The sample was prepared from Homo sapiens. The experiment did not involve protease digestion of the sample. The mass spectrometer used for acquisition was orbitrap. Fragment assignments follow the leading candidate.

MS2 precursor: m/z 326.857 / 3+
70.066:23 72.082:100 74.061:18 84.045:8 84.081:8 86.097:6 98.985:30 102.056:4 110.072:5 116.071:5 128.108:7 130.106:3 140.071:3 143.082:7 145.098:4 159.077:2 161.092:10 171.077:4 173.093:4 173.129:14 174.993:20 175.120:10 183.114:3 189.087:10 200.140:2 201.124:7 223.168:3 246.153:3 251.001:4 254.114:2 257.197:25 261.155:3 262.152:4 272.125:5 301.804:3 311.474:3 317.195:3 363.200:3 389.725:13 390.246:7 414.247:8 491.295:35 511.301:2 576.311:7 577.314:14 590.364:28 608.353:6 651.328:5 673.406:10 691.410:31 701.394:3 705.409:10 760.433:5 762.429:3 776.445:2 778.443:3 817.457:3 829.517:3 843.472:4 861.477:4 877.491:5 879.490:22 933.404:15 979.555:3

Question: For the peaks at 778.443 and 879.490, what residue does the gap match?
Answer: They sit 101.047 apart, and that matches threonine (T) (residue mass 101.048).

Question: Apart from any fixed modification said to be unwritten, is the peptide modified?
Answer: No, none to report.

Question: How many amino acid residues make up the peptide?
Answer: Its length is 9 residues.

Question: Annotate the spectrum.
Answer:
- 175.120: y1
- 262.152: y2
- 390.246: y3
- 491.295: y4
- 246.153: y4^2
- 590.364: y5
- 691.410: y6
- 778.443: y7
- 389.725: y7^2
- 879.490: y8
- 201.124: b2
- 673.406: y6-H2O
- 760.433: y7-H2O
- 861.477: y8-H2O
- 183.114: b2-H2O
- 173.129: a2
- 161.092: int(TS-CO)
- 171.077: int(TS-H2O)
- 189.087: int(TS)
- 72.082: imm V
- 74.061: imm T
- 84.081: imm K-NH3

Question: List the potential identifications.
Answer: VTSTVTKSR - 0.99

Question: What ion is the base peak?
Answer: The peak at m/z 72.082 is the ion imm V, which here means the immonium ion of valine.

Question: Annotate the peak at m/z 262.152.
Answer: m/z 262.152 is labelled y2, which refers to the last 2 residues (SR), charge 1+.

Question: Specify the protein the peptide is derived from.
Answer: Centromere protein C (CENPC, Q03188), residues 513 to 521.

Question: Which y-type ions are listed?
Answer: y1, y2, y3, y4, y5, y6, y7 and y8.